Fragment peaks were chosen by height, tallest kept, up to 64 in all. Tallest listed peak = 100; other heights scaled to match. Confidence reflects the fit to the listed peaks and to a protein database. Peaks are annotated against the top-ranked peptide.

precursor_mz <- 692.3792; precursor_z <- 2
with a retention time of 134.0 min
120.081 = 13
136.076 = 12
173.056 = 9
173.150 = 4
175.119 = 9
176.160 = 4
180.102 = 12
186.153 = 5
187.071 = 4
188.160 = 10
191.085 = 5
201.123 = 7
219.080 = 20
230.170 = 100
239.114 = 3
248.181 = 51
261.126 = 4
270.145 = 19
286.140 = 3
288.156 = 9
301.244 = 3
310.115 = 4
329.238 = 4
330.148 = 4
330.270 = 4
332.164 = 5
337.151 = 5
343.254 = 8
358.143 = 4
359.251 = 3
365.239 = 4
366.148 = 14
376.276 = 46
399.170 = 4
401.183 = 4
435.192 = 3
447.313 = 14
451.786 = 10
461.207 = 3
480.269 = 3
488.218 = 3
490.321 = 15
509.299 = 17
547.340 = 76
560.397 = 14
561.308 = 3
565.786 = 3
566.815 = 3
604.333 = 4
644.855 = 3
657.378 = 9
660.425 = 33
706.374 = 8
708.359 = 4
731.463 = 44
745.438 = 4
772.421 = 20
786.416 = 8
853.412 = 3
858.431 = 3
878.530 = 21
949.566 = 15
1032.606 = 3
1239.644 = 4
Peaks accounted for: y1 +K[TMT6plex] = 376.276, y2 +N = 490.321, y3 +G = 547.340, y4 +I = 660.425, y5 +A = 731.463, y6 +F = 878.530, y7 +A = 949.566, b3 +SSI = 288.156, b4 +M[Oxidation] = 435.192, y1-NH3 = 359.251, y8-CH4SO = 1032.606, b3-H2O = 270.145, b5-H2O = 488.218, internal IM[Oxidation]A = 332.164, internal M[Oxidation]AF = 366.148, imm. F = 120.081, cleaved tag = 230.170
Peptide call: SSIM[Oxidation]AFAIGNK[TMT6plex] (prob. 99%)
Modified residues: oxidation on M4 and a TMT 6/10/11-plex tag on K11
Theoretical neutral mass: 1382.7431 Da
Organism: Homo sapiens
Order not shown by the fragments: S1-I3

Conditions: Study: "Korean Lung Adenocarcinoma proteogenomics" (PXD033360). Organism: Homo sapiens. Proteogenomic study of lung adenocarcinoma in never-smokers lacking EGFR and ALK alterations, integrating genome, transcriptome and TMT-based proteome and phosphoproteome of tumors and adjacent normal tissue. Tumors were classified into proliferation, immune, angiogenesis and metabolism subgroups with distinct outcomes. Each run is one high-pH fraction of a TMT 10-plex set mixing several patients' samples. Conditions of this sample: material: lung tissue; clinical group: never-smoker lung adenocarcinoma without EGFR or ALK alteration; extract: tryptic peptides, high-pH reversed-phase fraction, global proteome; fraction: 21. Proteolysis was carried out with trypsin. Fragmentation by HCD; spectra measured on Q Exactive.